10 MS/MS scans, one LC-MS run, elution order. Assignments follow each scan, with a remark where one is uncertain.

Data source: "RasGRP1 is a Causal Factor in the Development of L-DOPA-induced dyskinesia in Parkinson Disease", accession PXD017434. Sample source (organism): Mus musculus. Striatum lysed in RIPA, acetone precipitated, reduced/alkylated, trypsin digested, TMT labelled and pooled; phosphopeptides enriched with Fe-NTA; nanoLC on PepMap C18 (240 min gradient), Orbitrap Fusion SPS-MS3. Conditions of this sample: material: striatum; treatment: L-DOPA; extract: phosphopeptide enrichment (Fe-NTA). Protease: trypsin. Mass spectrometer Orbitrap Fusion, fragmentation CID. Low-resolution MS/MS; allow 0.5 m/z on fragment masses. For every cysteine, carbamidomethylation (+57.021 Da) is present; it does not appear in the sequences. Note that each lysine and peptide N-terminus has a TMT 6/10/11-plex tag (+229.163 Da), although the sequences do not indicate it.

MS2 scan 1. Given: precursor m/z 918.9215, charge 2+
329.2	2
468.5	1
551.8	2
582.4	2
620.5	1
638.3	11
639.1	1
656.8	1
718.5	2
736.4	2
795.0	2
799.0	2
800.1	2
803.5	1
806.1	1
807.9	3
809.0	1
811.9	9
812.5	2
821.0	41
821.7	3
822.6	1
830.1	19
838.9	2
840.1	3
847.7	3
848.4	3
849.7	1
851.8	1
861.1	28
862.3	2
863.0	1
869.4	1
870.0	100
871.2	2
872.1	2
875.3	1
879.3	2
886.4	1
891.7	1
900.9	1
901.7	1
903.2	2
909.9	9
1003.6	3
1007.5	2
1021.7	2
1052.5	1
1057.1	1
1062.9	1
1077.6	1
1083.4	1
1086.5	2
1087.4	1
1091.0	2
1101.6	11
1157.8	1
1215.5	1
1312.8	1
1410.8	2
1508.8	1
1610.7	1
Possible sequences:
- THTS[Phospho]PPRAPSS[Phospho]PGR: 65%
- THTS[Phospho]PPRAPS[Phospho]SPGR: 15%
- THT[Phospho]SPPRAPSS[Phospho]PGR: 10%
- T[Phospho]HTSPPRAPSS[Phospho]PGR: 10%
The site of the modification is ambiguous.
Taxon: Mus musculus
Peak assignments (best match): y3 329.2 | y10 1101.6 | b7 1086.5 | y6-H3PO4 582.4 | y10-H3PO4 1003.6 | b4-H3PO4 638.3 | b11-H3PO4 1410.8 | prec-H3PO4++ 870.0 | prec-H2O++ 909.9 | b7 isotope 1087.4

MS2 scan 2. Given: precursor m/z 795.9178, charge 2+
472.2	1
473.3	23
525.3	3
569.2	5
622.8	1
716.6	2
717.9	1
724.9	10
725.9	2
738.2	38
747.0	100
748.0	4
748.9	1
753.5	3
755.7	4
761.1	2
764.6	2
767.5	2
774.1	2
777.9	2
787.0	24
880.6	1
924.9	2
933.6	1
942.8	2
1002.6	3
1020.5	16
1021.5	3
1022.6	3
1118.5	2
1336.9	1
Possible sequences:
- THTPSPTS[Phospho]PK: 80%
- THTPSPT[Phospho]SPK: 5%
The site of the modification is ambiguous.
Taxon: Mus musculus
Peak assignments (best match): y2 473.3 | b3 569.2 | b5 753.5 | b8 1118.5 | b8-H3PO4 1020.5 | prec-H3PO4++ 747.0 | prec-H2O++ 787.0 | b8-H3PO4 isotope 1021.5

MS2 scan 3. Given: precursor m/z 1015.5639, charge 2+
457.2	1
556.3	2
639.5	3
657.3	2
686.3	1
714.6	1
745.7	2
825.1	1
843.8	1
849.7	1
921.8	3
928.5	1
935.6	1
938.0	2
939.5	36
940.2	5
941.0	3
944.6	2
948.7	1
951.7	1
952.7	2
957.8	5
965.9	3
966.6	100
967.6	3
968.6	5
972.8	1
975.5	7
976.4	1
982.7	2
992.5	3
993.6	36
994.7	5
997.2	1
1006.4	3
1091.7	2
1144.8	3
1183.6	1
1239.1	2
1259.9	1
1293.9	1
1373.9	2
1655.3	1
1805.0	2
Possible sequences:
- NIVTPRT[Phospho]PPPSQGK: 70%
- NIVT[Phospho]PRTPPPSQGK: 25%
The site of the modification is ambiguous.
Taxon: Mus musculus
Peak assignments (best match): y7 939.5 | b3 556.3 | b7 1091.7 | b4-H2O 639.5 | b7-H3PO4 993.6 | prec-H3PO4++ 966.6 | b7-H3PO4 isotope 994.7

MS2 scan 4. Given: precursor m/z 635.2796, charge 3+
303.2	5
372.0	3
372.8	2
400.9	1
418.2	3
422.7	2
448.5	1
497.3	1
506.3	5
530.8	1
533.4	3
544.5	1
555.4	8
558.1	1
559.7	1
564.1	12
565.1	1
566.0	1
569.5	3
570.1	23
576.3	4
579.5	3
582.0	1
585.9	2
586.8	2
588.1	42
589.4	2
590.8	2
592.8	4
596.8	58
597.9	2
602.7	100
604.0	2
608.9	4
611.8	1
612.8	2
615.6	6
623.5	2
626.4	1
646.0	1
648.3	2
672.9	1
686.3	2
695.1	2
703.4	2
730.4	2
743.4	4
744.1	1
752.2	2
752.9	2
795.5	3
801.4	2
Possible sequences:
- KSS[Phospho]TS[Phospho]FDDDAGR: 45%
- KS[Phospho]STS[Phospho]FDDDAGR: 30%
- KSST[Phospho]S[Phospho]FDDDAGR: 10%
The site of the modification is ambiguous.
Taxon: Mus musculus
Peak assignments (best match): y3 303.2 | y4 418.2 | y5 533.4 | y6 648.3 | y10++ 615.6 | b5++ 555.4 | b7++ 686.3 | b9++ 801.4 | b3-H3PO4 743.4 | b4-H3PO4++ 422.7 | b5-H3PO4++ 506.3 | prec-H3PO4+++ 602.7

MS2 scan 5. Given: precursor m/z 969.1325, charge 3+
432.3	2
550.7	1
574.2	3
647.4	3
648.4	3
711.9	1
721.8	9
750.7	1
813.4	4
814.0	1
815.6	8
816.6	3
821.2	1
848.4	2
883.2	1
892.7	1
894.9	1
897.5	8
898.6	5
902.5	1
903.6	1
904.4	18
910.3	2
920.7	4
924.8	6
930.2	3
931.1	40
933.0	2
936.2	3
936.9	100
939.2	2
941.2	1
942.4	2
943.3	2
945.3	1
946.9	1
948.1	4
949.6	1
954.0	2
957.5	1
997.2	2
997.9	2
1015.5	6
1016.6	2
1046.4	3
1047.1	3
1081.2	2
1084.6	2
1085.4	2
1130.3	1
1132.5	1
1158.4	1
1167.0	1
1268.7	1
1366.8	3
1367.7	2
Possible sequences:
- SDAAPAASDS[Phospho]KPS[Phospho]SAEPAPSSK: 35%
- SDAAPAASDS[Phospho]KPSS[Phospho]AEPAPSSK: 25%
- SDAAPAAS[Phospho]DSKPS[Phospho]SAEPAPSSK: 20%
- SDAAPAAS[Phospho]DSKPSS[Phospho]AEPAPSSK: 15%
The site of the modification is ambiguous.
Taxon: Mus musculus
Peak assignments (best match): y4 647.4 | y6 815.6 | y11 1366.8 | b2 432.3 | b4 574.2 | b7 813.4 | y11-H3PO4 1268.7 | b11-H3PO4++ 721.8 | b16-H3PO4++ 997.2 | prec-H3PO4+++ 936.9 | y6 isotope 816.6 | y11 isotope 1367.7

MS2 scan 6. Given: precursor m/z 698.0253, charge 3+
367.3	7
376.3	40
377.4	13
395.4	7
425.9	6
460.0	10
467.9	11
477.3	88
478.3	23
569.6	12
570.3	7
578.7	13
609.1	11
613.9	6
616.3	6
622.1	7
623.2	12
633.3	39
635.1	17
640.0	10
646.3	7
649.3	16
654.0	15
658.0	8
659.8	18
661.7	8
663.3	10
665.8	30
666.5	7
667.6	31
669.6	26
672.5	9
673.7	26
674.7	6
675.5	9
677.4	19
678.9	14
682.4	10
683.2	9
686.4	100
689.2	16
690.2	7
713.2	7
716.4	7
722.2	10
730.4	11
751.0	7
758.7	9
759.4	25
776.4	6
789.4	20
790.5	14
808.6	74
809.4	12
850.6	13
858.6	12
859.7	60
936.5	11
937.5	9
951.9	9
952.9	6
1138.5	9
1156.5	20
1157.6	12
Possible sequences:
- SLS[Phospho]GSTNTVSSEGVTK: 25%
- SLSGST[Phospho]NTVSSEGVTK: 25%
- S[Phospho]LSGSTNTVSSEGVTK: 15%
- SLSGSTNT[Phospho]VSSEGVTK: 10%
The site of the modification is ambiguous.
Peak assignments (best match): y1 376.3 | y2 477.3 | y4 633.3 | y7 936.5 | b9 1156.5 | b9++ 578.7 | b12++ 730.4 | b14++ 808.6 | b9-H2O 1138.5 | y1 isotope 377.4 | y2 isotope 478.3 | b9 isotope 1157.6

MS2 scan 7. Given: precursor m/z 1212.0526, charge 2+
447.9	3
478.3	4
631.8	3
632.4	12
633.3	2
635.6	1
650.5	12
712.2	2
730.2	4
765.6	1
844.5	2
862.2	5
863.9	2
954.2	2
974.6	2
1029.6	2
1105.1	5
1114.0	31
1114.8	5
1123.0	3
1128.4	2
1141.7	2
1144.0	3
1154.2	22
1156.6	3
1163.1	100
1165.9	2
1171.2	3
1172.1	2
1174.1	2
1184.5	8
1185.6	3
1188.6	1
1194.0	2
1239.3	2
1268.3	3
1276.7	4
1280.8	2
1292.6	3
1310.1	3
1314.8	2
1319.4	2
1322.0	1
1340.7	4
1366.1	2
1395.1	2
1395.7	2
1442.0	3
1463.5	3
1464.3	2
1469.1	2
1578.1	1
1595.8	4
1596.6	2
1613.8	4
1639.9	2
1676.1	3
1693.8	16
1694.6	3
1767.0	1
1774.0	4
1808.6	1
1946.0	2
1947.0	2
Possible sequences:
- S[Phospho]MSDPKPLS[Phospho]PTADESSR: 60%
- SMS[Phospho]DPKPLS[Phospho]PTADESSR: 35%
The site of the modification is ambiguous.
Taxon: Mus musculus
Peak assignments (best match): y4 478.3 | y8 862.2 | y13 1693.8 | b4 730.2 | b6 1184.5 | y13-H3PO4 1595.8 | b4-H3PO4 632.4 | b4-H2O 712.2 | b9-H3PO4 1463.5 | a6 1156.6 | prec-H3PO4++ 1163.1 | b4-H3PO4 isotope 633.3 | b6 isotope 1185.6 | b9-H3PO4 isotope 1464.3 | y13-H3PO4 isotope 1596.6

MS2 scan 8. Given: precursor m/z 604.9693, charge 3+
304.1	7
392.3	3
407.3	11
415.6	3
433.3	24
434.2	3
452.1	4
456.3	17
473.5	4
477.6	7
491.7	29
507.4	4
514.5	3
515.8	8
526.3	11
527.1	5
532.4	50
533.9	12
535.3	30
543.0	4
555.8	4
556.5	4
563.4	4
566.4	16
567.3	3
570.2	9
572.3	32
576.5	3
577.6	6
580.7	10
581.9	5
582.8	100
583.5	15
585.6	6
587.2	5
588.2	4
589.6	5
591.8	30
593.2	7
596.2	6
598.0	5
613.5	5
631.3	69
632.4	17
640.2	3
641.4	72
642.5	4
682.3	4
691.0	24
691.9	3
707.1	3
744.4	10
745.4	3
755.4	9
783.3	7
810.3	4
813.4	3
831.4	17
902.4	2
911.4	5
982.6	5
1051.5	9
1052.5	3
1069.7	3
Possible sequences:
- SGS[Phospho]IEQASLVVEER: 70%
- S[Phospho]GSIEQASLVVEER: 25%
The site of the modification is ambiguous.
Taxon: Mus musculus
Peak assignments (best match): y2 304.1 | y3 433.3 | y4 532.4 | y5 631.3 | y6 744.4 | y7 831.4 | y8 902.4 | y9++ 515.8 | y10++ 580.7 | b5 783.3 | b6 911.4 | b6++ 456.3 | b7 982.6 | b7++ 491.7 | b8 1069.7 | b8++ 535.3 | b9++ 591.8 | b10++ 641.4 | b11++ 691.0 | b8-H2O 1051.5 | b8-H2O++ 526.3 | b9-H3PO4++ 543.0 | b9-H2O++ 582.8 | y7-H2O++ or b6-H3PO4++ 407.3 | b12++ or a5 755.4 | prec-H3PO4+++ 572.3 | y3 isotope 434.2 | y5 isotope 632.4 | y6 isotope 745.4 | b8-H2O isotope 1052.5

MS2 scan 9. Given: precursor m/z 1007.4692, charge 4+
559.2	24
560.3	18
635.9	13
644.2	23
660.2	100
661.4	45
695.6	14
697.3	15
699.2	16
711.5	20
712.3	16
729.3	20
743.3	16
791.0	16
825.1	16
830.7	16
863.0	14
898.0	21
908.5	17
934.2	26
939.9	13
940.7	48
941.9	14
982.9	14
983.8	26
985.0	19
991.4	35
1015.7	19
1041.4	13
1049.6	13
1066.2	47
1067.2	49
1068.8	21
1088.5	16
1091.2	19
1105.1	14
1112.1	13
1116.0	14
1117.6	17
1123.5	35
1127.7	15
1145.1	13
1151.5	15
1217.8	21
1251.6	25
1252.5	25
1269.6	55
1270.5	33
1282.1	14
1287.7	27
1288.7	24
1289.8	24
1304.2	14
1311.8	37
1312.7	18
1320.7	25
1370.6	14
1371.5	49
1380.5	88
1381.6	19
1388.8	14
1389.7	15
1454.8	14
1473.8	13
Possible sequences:
- SAT[Phospho]PATDGSATPATDGSVTPATDGSITPATDGSVTPATDR: 15%
- SATPATDGSAT[Phospho]PATDGSVTPATDGSITPATDGSVTPATDR: 10%
- SATPATDGS[Phospho]ATPATDGSVTPATDGSITPATDGSVTPATDR: 5%
- SATPATDGSATPATDGSVT[Phospho]PATDGSITPATDGSVTPATDR: 5%
The site of the modification is ambiguous.
Peak assignments (best match): y5 559.2 | y6 660.2 | y13 1287.7 | y14 1388.8 | y21++ 1015.7 | y22++ 1066.2 | y23++ 1116.0 | b11 1269.6 | b29++ 1454.8 | b11-H2O 1251.6 | b11-H2O isotope 1252.5 | b11 isotope 1270.5 | y13 isotope 1288.7 | y14 isotope 1389.7

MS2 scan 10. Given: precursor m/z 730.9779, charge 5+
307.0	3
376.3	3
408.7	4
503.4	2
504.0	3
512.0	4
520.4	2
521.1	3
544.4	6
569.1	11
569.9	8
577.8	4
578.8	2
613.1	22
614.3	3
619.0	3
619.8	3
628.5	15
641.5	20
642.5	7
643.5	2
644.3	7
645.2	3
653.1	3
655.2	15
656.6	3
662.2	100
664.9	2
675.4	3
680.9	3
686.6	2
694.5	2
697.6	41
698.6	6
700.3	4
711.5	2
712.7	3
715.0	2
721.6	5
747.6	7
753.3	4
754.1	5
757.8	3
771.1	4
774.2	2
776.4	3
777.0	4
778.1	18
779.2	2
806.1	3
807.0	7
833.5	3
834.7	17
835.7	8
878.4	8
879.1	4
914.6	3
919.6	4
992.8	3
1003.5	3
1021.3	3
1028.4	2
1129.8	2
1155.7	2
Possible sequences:
- GASPVPESSLTADLLSVDAFAAPSPASTAS[Phospho]PAK: 80%
Peak assignments: y1 376.3 | y3 544.4 | y11++ 662.2 | y12++ 697.6 | b5 641.5 | b11++ 628.5 | b14++ 778.1 | b15++ 834.7 | b5 isotope 642.5